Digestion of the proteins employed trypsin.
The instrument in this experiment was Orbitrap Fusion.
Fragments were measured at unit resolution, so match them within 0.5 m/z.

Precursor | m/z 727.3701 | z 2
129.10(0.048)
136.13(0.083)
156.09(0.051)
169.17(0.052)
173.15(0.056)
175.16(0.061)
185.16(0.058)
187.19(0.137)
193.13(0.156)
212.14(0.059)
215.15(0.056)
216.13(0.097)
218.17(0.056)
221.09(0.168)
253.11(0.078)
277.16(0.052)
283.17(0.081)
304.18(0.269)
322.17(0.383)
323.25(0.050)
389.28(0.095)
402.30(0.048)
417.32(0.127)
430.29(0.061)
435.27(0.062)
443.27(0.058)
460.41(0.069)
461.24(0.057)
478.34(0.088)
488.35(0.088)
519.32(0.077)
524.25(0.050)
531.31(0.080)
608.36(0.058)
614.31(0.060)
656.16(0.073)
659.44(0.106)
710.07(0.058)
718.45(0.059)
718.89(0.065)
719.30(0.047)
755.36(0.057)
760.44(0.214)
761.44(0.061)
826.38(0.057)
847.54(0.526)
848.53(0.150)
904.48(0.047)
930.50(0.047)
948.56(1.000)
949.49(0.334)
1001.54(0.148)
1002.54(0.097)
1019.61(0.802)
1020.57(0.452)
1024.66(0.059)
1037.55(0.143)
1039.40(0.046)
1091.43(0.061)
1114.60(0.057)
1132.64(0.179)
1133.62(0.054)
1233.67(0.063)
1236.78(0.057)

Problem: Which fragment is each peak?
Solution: 175.16 = y1 +R; 402.30 = y3 +NL; 531.31 = y4 +E; 659.44 = y5 +Q; 760.44 = y6 +T; 847.54 = y7 +S; 948.56 = y8 +T; 1019.61 = y9 +A; 1132.64 = y10 +L; 1233.67 = y11 +T; 221.09 = b2 +GY; 322.17 = b3 +T; 435.27 = b4 +L; 930.50 = y8-H2O; 1001.54 = y9-H2O; 1114.60 = y10-H2O; 304.18 = b3-H2O; 417.32 = b4-H2O; 488.35 = b5-H2O; 193.13 = a2; 478.34 = a5; 718.45 = prec-H2O²⁺; 136.13 = imm Y; 761.44 = y6 isotope; 848.53 = y7 isotope; 949.49 = y8 isotope; 1020.57 = y9 isotope; 1133.62 = y10 isotope

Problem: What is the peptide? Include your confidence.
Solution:
1. GYTLATSTQENLR (near certain, 99%)